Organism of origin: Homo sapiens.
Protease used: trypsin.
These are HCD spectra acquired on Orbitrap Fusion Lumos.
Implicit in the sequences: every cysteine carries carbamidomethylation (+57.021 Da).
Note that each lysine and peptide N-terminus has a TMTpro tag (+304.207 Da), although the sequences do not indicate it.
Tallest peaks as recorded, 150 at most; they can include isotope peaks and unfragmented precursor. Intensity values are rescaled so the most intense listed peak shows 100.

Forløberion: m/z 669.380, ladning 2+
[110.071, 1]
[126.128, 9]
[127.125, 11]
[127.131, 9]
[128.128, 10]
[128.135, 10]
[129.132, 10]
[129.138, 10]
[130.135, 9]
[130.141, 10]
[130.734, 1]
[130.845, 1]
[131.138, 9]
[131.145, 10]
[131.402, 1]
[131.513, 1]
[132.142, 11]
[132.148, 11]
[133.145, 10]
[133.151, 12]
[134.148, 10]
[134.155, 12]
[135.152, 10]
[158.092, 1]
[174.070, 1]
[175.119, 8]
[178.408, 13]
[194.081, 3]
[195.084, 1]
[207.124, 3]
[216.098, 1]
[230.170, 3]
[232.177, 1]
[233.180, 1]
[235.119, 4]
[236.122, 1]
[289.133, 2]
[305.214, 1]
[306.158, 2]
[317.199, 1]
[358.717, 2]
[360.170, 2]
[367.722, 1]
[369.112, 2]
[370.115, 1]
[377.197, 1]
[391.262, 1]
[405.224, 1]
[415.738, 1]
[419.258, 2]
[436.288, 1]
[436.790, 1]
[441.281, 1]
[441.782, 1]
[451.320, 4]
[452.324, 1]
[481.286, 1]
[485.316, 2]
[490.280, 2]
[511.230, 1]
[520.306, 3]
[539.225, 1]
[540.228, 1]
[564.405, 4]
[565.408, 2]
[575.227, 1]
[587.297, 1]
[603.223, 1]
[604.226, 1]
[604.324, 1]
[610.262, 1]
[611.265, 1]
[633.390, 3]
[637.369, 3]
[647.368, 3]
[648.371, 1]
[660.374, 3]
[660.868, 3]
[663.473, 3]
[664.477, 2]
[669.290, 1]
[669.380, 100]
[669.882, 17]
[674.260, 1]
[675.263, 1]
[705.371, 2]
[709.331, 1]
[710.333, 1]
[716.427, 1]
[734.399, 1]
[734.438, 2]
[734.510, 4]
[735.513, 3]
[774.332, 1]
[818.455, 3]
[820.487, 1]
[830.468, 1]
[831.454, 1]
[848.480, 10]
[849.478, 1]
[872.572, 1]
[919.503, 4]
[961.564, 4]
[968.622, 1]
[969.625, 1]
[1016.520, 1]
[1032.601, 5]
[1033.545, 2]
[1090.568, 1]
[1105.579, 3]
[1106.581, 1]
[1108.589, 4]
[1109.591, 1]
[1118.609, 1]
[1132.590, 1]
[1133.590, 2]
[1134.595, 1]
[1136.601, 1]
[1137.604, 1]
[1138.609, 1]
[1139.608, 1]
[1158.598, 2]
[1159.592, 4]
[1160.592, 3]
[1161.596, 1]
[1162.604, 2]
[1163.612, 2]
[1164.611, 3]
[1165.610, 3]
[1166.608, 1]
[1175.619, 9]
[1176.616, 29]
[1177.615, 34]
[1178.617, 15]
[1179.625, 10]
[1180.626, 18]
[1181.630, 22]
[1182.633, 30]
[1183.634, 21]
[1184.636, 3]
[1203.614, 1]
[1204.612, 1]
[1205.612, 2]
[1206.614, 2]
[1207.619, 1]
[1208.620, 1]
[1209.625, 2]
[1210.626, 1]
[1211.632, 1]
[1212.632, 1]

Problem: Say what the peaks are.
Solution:
669.380,parent++
669.882,parent++ M+1
134.155,reporter ion
133.151,reporter ion
132.148,reporter ion
127.125,reporter ion
132.142,reporter ion
128.135,reporter ion
133.145,reporter ion
130.141,reporter ion
129.132,reporter ion
128.128,reporter ion
848.480,b5+
135.152,reporter ion
131.145,reporter ion
134.148,reporter ion
129.138,reporter ion
130.135,reporter ion
126.128,reporter ion
131.138,reporter ion
127.131,reporter ion
175.119,y1+
1032.601,b7+
919.503,y8+
961.564,b6+
520.306,b2+
633.390,b3+
660.868,parent-NH3++
660.374,parent-H2O++
818.455,y7+
289.133,y2-NH3+
734.438,b4+
419.258,b1+
705.371,y6+
360.170,y3-NH3+
306.158,y2+
490.280,y4+
587.297,y5-NH3+
377.197,y3+
604.324,y5+
305.214,intact tag
158.092,y1-NH3+
716.427,b4-H2O+
849.478,b5+ M+1
830.468,b5-H2O+
820.487,a5+
831.454,b5-NH3+
391.262,a1+

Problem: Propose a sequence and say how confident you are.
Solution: NTLTNIAMR - secure

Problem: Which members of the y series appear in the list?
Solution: y1, y2, y3, y4, y5, y6, y7 and y8.